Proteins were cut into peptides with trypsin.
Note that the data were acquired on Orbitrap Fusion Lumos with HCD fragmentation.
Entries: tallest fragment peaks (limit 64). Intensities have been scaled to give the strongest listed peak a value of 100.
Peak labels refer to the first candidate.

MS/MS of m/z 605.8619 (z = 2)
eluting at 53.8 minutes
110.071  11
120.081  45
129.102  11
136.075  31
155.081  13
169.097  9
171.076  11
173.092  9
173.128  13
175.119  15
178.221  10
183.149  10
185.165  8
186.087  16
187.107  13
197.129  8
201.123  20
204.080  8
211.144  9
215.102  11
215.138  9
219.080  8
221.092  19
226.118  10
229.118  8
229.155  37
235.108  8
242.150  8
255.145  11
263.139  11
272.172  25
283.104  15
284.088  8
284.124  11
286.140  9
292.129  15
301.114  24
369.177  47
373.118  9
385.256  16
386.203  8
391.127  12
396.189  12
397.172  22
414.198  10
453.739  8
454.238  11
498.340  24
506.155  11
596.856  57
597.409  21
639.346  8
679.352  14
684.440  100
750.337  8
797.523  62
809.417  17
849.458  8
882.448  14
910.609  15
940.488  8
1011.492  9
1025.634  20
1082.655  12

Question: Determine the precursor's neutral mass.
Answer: Mass (neutral) 1209.709 Da, computed as (m/z − 1.00728) × 2.

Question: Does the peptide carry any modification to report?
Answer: No, none.

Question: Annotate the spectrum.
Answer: 175.119 [y1 +R], 272.172 [y2 +P], 385.256 [y3 +I], 498.340 [y4 +I], 597.409 [y5 +V], 684.440 [y6 +S], 797.523 [y7 +L], 910.609 [y8 +I], 1025.634 [y9 +D], 1082.655 [y10 +G], 186.087 [b2 +QG], 301.114 [b3 +D], 414.198 [b4 +I], 255.145 [y2-NH3], 283.104 [b3-H2O], 284.088 [b3-NH3], 396.189 [b4-H2O], 397.172 [b4-NH3], 386.203 [a4], 596.856 [prec-H2O²⁺], 169.097 [int SV-H2O], 173.128 [int LS-CO], 183.149 [int IP-CO], 187.107 [int SV], 201.123 [int LS], 211.144 [int IP], 229.118 [int DI], 286.140 [int GDI]

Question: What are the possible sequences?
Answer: QGDILSVIIPR (99%)

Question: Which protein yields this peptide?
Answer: Tumor necrosis factor ligand superfamily member 13 (TNFSF13, O75888), residues 221 to 231; it is shared, with other genes numbering 1.